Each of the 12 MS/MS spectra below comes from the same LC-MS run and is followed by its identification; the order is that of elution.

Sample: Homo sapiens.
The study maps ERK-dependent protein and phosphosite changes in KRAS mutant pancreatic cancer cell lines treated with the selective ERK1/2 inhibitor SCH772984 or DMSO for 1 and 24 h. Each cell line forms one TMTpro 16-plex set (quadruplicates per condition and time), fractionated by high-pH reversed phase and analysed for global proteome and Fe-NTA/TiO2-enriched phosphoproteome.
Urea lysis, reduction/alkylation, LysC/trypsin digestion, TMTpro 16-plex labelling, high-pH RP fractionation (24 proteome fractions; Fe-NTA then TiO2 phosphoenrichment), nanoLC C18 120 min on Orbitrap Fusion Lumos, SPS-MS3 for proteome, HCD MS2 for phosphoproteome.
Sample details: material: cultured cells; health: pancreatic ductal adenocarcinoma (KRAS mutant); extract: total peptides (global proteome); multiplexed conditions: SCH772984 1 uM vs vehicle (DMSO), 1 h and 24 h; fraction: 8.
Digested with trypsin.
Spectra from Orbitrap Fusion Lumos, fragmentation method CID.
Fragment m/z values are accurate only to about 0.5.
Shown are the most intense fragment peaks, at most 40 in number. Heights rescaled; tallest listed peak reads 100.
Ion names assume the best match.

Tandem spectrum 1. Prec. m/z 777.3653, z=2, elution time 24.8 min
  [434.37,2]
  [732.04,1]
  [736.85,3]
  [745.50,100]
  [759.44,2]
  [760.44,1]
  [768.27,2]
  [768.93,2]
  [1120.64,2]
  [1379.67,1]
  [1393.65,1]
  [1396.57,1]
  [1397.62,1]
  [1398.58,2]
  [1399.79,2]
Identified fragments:
434.37,b1
1120.64,y8
1379.67,b8
Likeliest peptide: [+304.2071]-EYYTQNM[+15.9949]ER
Chance of being right: 90%
Modifications: a TMTpro tag on the N-terminus and oxidation on M7 | Monoisotopic mass: 1552.7152 Da | Backbone bonds with an ion: 2 of 8 | Source protein: Pre-mRNA-splicing factor RBM22 (RBM22, Q9NW64) | Species: Homo sapiens | Measured neutral mass: 1552.716 Da | Residues whose order the peaks leave open: Y2-E8

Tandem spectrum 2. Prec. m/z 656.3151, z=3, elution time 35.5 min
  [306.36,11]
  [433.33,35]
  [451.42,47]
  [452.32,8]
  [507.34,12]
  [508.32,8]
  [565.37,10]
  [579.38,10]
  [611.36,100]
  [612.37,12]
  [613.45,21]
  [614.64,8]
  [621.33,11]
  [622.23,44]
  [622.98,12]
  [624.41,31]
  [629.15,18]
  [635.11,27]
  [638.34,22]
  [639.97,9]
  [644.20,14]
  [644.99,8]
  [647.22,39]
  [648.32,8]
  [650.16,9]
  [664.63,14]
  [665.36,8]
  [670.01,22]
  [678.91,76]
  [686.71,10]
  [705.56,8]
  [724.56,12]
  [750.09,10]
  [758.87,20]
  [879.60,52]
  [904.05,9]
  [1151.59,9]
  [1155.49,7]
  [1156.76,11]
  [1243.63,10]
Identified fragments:
306.36,y2 2+
433.33,y1-H2O
451.42,y1
452.32,y1 M+1
507.34,b7 2+
611.36,y2
612.37,y2 M+1
613.45,b9-H2O 2+
622.23,b9 2+
665.36,b4
670.01,b10-H2O 2+
678.91,b10 2+
724.56,y3
750.09,b11-H2O 2+
758.87,b11 2+
1243.63,b9
Likeliest peptide: [+304.2071]-SSADSNM[+15.9949]DDIC[+57.0215]K[+304.2071]
Chance of being right: 90%
Modifications: a TMTpro tag on the N-terminus, oxidation on M7, carbamidomethylation on C11 and a TMTpro tag on K12 | Monoisotopic mass: 1965.9269 Da | Backbone bonds with an ion: 5 of 11 | Source protein: WASH complex subunit 5 (WASHC5, Q12768) | Species: Homo sapiens | Measured neutral mass: 1965.923 Da | Residues whose order the peaks leave open: S1-D4, S5-M7

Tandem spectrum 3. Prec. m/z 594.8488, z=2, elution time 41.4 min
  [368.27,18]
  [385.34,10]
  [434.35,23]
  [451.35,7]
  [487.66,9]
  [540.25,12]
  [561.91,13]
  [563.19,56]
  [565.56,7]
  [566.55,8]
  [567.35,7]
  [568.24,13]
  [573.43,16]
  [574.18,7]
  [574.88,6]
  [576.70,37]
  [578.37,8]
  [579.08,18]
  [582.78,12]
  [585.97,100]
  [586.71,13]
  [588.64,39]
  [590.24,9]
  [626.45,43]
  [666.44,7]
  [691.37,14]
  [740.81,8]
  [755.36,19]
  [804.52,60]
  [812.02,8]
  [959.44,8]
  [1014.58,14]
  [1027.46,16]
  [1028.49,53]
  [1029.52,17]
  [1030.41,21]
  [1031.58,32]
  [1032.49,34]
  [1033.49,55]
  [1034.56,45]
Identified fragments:
368.27,y3-NH3
385.34,y3
434.35,b1
563.19,b2
585.97,p-H2O 2+
626.45,y5
691.37,b3
755.36,y6
804.52,b4
1014.58,b6
Likeliest peptide: [+304.2071]-EEQLPLR
Chance of being right: 95%
Modifications: a TMTpro tag on the N-terminus | Monoisotopic mass: 1187.6835 Da | Backbone bonds with an ion: 5 of 6 | Source protein: SH2 domain-containing protein 4A (SH2D4A, Q9H788) | Species: Homo sapiens | Measured neutral mass: 1187.683 Da | Residues whose order the peaks leave open: P5-L6

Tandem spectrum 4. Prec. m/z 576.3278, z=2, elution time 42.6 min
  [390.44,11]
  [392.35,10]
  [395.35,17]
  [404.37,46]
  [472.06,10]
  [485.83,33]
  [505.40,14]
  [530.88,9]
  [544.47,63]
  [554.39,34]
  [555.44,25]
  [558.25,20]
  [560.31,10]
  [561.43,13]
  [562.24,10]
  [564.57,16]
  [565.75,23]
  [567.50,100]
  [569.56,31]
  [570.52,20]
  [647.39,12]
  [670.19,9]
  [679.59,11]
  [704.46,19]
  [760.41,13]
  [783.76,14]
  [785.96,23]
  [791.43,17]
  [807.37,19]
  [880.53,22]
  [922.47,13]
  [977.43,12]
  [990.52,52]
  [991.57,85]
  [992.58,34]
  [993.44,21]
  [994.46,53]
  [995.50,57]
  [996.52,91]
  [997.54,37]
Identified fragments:
392.35,b1
505.40,b2
558.25,b3-H2O or y4-H2O
567.50,p-H2O 2+
647.39,y5
704.46,b4
760.41,y6
791.43,b5
977.43,b6
Likeliest peptide: [+304.2071]-SLAQSWR
Chance of being right: 90%
Modifications: a TMTpro tag on the N-terminus | Monoisotopic mass: 1150.6419 Da | Backbone bonds with an ion: 5 of 6 | Source protein: Regulatory-associated protein of mTOR (RPTOR, Q8N122) | Species: Homo sapiens | Measured neutral mass: 1150.641 Da | Residues whose order the peaks leave open: A3-Q4

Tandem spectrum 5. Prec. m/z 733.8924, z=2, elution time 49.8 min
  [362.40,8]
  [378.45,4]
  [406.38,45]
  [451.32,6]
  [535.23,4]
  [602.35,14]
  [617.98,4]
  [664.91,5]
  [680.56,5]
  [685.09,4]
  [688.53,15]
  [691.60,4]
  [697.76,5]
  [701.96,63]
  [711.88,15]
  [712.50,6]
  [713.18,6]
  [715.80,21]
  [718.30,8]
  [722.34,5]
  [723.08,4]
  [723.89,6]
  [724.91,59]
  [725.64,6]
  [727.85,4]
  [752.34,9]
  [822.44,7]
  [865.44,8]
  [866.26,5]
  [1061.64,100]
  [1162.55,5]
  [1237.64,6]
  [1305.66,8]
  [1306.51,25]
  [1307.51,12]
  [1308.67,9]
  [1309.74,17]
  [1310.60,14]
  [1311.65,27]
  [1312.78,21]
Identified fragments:
378.45,a1
406.38,b1
535.23,y4
602.35,b3
724.91,p-H2O 2+
752.34,y6
865.44,y7
866.26,y7 M+1
1061.64,y9
Likeliest peptide: [+304.2071]-TPVLGC[+57.0215]C[+57.0215]ISR
Chance of being right: 90%
Modifications: a TMTpro tag on the N-terminus, carbamidomethylation on C6 and carbamidomethylation on C7 | Monoisotopic mass: 1465.7706 Da | Backbone bonds with an ion: 4 of 9 | Source protein: DNA polymerase subunit gamma-1 (POLG, P54098) | Species: Homo sapiens | Measured neutral mass: 1465.770 Da | Residues whose order the peaks leave open: P2-V3, G5-C6, C7-R10

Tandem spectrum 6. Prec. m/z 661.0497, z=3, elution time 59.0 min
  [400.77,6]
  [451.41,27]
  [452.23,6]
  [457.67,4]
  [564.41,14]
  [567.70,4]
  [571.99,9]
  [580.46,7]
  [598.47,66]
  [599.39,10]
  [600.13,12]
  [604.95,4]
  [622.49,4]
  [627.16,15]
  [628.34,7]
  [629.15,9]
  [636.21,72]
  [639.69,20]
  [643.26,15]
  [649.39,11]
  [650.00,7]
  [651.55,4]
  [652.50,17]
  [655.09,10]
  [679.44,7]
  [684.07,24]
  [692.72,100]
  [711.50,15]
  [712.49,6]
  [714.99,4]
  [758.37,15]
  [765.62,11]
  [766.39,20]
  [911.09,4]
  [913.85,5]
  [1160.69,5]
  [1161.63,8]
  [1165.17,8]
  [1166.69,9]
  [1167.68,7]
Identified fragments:
400.77,b5 2+
451.41,y1
452.23,y1 M+1
457.67,b6 2+
571.99,b8 2+
580.46,y2-H2O
598.47,y2
599.39,y2 M+1
627.16,y8 2+ or b9-H2O 2+
636.21,b9 2+
655.09,p-H2O 3+
692.72,b10 2+
711.50,y3
712.49,y3 M+1
766.39,b11 2+
Likeliest peptide: [+304.2071]-SHTVAIDNQIFK[+304.2071]
Chance of being right: 99%
Modifications: a TMTpro tag on the N-terminus and a TMTpro tag on K12 | Monoisotopic mass: 1980.1290 Da | Backbone bonds with an ion: 6 of 11 | Source protein: Outer kinetochore KNL1 complex subunit KNL1 (KNL1, Q8NG31) | Species: Homo sapiens | Measured neutral mass: 1980.127 Da | Residues whose order the peaks leave open: S1-A5, D7-N8

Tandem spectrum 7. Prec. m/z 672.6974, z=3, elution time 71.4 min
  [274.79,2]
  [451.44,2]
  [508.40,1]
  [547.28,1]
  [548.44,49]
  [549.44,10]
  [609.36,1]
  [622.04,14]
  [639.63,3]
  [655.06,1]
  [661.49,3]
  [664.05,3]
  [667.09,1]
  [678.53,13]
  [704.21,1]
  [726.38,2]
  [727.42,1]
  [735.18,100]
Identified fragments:
548.44,y2
549.44,y2 M+1
622.04,b8 2+
661.49,y3
678.53,b9 2+
735.18,b10 2+
Likeliest peptide: [+304.2071]-EEYTDDNALIPK[+304.2071]
Chance of being right: 90%
Modifications: a TMTpro tag on the N-terminus and a TMTpro tag on K12 | Monoisotopic mass: 2015.0708 Da | Backbone bonds with an ion: 3 of 11 | Source protein: E3 ubiquitin-protein ligase RBBP6 (RBBP6, Q7Z6E9) | Species: Homo sapiens | Measured neutral mass: 2015.070 Da | Residues whose order the peaks leave open: E1-A8, P11-K12

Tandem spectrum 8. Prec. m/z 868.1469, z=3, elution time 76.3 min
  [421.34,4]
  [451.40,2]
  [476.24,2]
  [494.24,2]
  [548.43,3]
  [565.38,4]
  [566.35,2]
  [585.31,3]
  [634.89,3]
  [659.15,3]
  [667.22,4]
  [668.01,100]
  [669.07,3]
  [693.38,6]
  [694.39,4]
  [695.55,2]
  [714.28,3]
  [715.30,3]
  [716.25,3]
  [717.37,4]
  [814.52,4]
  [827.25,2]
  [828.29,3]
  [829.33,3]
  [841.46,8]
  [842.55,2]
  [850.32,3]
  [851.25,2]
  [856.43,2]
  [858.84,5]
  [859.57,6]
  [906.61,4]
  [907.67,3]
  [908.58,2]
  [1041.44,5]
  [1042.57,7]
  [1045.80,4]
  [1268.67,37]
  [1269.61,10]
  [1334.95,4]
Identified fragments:
421.34,y5 2+
451.40,y1
548.43,y2
634.89,b9 2+
668.01,y10 2+
717.37,b4
814.52,b5
841.46,y5
842.55,y5 M+1
1268.67,b9
1269.61,b9 M+1
1334.95,y10
Likeliest peptide: [+304.2071]-EGPEPPEEVPPPTTPPVPK[+304.2071]
Chance of being right: 90%
Modifications: a TMTpro tag on the N-terminus and a TMTpro tag on K19 | Monoisotopic mass: 2601.4187 Da | Backbone bonds with an ion: 6 of 18 | Source protein: Protein PRRC2A (PRRC2A, P48634) | Species: Homo sapiens | Measured neutral mass: 2601.419 Da | Residues whose order the peaks leave open: E1-E4, P6-V9, P10-T14, P15-V17

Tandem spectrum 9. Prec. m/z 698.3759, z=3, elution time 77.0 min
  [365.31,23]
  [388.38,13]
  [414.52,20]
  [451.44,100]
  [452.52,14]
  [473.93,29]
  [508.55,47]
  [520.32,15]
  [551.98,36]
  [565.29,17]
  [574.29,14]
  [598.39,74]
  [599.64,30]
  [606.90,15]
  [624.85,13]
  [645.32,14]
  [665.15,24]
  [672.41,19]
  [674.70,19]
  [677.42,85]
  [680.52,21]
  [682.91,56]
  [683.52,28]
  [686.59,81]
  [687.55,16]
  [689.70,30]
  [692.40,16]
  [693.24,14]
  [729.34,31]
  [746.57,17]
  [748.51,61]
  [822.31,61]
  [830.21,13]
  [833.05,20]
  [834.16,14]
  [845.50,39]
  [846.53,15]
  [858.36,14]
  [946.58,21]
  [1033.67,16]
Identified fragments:
365.31,y3 2+
451.44,y1
452.52,y1 M+1
473.93,b6 2+
508.55,b7-H2O 2+
551.98,b8-H2O 2+
574.29,y7 2+
598.39,y2
624.85,y8 2+
645.32,b3
674.70,y9 2+
682.91,b10 2+
692.40,p-H2O 3+
729.34,y3
746.57,b4
748.51,b11 2+
822.31,b12 2+
845.50,b5
846.53,b5 M+1
858.36,y4
946.58,b6
1033.67,b7
Likeliest peptide: [+304.2071]-NLLTVTSSDEMM[+15.9949]K[+304.2071]
Chance of being right: 99%
Modifications: a TMTpro tag on the N-terminus, oxidation on M12 and a TMTpro tag on K13 | Monoisotopic mass: 2092.1041 Da | Backbone bonds with an ion: 9 of 12 | Source protein: DNA-dependent protein kinase catalytic subunit (PRKDC, P78527) | Species: Homo sapiens | Measured neutral mass: 2092.106 Da | Residues whose order the peaks leave open: N1-L3, S8-D9

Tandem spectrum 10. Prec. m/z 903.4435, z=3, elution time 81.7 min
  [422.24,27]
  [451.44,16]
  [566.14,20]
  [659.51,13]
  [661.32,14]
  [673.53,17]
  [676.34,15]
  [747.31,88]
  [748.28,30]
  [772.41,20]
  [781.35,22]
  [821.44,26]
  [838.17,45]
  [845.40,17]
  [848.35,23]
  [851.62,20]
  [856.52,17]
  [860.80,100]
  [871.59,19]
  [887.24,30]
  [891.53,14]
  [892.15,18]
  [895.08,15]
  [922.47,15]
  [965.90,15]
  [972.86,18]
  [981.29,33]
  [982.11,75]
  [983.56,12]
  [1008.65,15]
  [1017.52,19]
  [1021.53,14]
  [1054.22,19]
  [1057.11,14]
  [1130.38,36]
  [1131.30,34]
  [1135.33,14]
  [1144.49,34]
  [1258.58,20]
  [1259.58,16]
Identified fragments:
422.24,y3
661.32,b3
673.53,b9 2+ or y12-H2O 2+
747.31,y6
748.28,y6 M+1
772.41,b11-H2O 2+
821.44,b4
838.17,b12 2+
848.35,y7
981.29,b15 2+
1017.52,b6
1130.38,b7
1135.33,b18-H2O 2+
1144.49,b18 2+
Likeliest peptide: [+304.2071]-DLQC[+57.0215]PVLQSSELEGTPEVSC[+57.0215]R
Chance of being right: 90%
Modifications: a TMTpro tag on the N-terminus, carbamidomethylation on C4 and carbamidomethylation on C20 | Monoisotopic mass: 2707.3118 Da | Backbone bonds with an ion: 8 of 20 | Source protein: Ribonuclease P protein subunit p40 (RPP40, O75818) | Species: Homo sapiens | Measured neutral mass: 2707.309 Da | Residues whose order the peaks leave open: D1-Q3, P5-V6, Q8-L12, E13-G14, P16-V18, S19-R21

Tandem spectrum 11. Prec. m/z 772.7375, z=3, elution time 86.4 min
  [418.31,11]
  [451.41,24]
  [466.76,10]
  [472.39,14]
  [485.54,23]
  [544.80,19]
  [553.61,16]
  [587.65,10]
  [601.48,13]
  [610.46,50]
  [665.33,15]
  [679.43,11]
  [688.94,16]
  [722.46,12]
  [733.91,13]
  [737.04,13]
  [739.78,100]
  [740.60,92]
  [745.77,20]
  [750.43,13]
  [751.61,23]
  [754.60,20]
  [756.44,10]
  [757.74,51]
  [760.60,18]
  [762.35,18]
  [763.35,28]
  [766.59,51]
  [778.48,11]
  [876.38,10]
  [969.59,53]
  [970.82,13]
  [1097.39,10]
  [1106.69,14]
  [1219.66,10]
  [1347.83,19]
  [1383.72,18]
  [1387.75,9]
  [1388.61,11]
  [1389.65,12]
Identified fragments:
418.31,b1
472.39,y4
485.54,y9 2+
587.65,y5
601.48,b9-H2O 2+
610.46,b9 2+
751.61,b12 2+
969.59,y9
1106.69,b8
1219.66,b9
1347.83,b10
Likeliest peptide: [+304.2071]-LTEGQGSEIQPGDLDPLSR
Chance of being right: 90%
Modifications: a TMTpro tag on the N-terminus | Monoisotopic mass: 2315.1930 Da | Backbone bonds with an ion: 7 of 18 | Source protein: MAX gene-associated protein (MGA, Q8IWI9) | Species: Homo sapiens | Measured neutral mass: 2315.191 Da | Residues whose order the peaks leave open: T2-E8, P11-G12, D13-L14, P16-R19

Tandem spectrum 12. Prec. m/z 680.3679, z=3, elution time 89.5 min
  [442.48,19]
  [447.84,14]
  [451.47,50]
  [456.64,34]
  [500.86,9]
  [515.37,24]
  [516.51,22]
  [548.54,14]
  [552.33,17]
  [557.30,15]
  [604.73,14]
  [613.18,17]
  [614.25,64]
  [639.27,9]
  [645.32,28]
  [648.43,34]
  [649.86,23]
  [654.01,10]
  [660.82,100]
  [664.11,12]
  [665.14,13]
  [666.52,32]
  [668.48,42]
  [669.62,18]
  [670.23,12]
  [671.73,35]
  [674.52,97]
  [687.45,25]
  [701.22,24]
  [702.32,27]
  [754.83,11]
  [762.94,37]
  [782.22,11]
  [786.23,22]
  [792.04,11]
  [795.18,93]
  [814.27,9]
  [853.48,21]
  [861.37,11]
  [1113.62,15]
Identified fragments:
451.47,y1
548.54,b7-H2O 2+
552.33,y2
557.30,b7 2+
614.25,b8 2+ or y8 2+
666.52,y3
674.52,p-H2O 3+
687.45,b9 2+
786.23,b11-H2O 2+
795.18,b11 2+
1113.62,b7
Likeliest peptide: [+304.2071]-QYESVSDLFNTK[+304.2071]
Chance of being right: 90%
Modifications: a TMTpro tag on the N-terminus and a TMTpro tag on K12 | Monoisotopic mass: 2038.0868 Da | Backbone bonds with an ion: 4 of 11 | Source protein: Nesprin-2 (SYNE2, Q8WXH0) | Species: Homo sapiens | Measured neutral mass: 2038.082 Da | Residues whose order the peaks leave open: Q1-D7, L8-F9